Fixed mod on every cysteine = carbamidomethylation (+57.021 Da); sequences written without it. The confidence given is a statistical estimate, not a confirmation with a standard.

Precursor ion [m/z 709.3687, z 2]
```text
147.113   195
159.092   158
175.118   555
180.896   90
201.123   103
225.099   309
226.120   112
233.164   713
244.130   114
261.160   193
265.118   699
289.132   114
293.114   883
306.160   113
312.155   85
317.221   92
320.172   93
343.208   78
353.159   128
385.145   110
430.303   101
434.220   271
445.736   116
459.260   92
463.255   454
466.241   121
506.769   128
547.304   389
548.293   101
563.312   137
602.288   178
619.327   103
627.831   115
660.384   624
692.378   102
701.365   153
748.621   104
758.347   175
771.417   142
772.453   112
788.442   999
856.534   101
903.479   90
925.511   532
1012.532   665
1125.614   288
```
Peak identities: y(1) +R = 175.118; y(2) +M = 306.160; y(3) +Q = 434.220; y(4) +L = 547.304; y(5) +I = 660.384; y(6) +Q = 788.442; y(7) +H = 925.511; y(7)^2+ = 463.255; y(8) +S = 1012.532; y(8)^2+ = 506.769; y(9) +L = 1125.614; y(9)^2+ = 563.312; y(10)^2+ +E = 627.831; b(2) +YE = 293.114; b(6) = 758.347; y(2)-NH3 = 289.132; y(6)-NH3 = 771.417; y(10)-NH3^2+ = 619.327; a(2) = 265.118; internal LS = 201.123; internal SH = 225.099; internal SHQ = 353.159; internal LSHQ = 466.241
Top hit: YELSHQILQMR [0.99]
Calculated mass: 1416.7184 Da | Mass error: +3.2 ppm | Intensity explained: 71% | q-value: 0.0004 | Protein match: Carboxypeptidase G2 (CPDG2) (Rmet_0024, Q1LSG6) | Taxon: Cupriavidus metallidurans | Neutral mass: 1416.723 Da | Order not shown by the fragments: none

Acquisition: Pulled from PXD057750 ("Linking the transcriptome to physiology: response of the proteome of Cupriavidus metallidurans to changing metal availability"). This sample is of Cupriavidus metallidurans CH34 origin. Ultrasonication, ultracentrifugation into soluble and membrane fractions, SP3 digestion with trypsin/Lys-C, C18 cleanup; 180 min nanoLC gradient, Orbitrap Exploris 480 with FAIMS, label-free. The sample: medium: Tris-buffered mineral salt medium with sodium gluconate. The proteins were cleaved with trypsin. The measurements used Orbitrap Exploris 480 as the mass spectrometer and HCD for fragmentation.